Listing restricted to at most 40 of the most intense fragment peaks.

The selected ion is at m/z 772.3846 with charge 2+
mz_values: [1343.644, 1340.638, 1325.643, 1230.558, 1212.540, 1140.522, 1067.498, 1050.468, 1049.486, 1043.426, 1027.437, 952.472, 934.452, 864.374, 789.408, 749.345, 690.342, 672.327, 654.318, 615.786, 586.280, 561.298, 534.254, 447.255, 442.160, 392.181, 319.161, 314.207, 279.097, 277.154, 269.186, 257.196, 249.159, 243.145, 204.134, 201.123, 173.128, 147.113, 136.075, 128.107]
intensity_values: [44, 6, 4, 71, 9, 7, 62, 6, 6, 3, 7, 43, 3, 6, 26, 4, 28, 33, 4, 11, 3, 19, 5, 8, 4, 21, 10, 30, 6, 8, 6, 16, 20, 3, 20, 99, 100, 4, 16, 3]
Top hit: TVLYDYVENKDGK
Estimated probability: 99%
Modifications: none
Formula: C69H106N16O24
Calculated mass: 1542.7566 Da
Mass error: -1.3 ppm
Backbone bonds with an ion: 11 of 12
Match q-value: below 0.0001
Source protein: leucine--tRNA ligase (SMACR_08166, A0A8S8ZKG9)
Protein positions: 578-590
Organism: Sordaria macrospora
Neutral mass: 1542.755 Da
Identified fragments: 136.075 = immonium Y; 147.113 = y1; 173.128 = a2; 201.123 = b2; 204.134 = y2; 243.145 = internal-NK; 249.159 = internal-LY-CO; 277.154 = internal-LY; 279.097 = internal-YD; 314.207 = b3; 319.161 = y3; 392.181 = internal-LYD; 442.160 = internal-YDY; 447.255 = y4; 534.254 = y9^2; 561.298 = y5; 615.786 = y10^2; 672.327 = y11^2; 690.342 = y6; 789.408 = y7; 952.472 = y8; 1049.486 = y9-H2O; 1050.468 = y9-NH3; 1067.498 = y9; 1230.558 = y10; 1325.643 = y11-H2O; 1340.638 = b11; 1343.644 = y11

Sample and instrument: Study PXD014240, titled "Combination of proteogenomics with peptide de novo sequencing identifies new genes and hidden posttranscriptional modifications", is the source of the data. The analysed material came from Sordaria macrospora. The proteins had been digested by trypsin.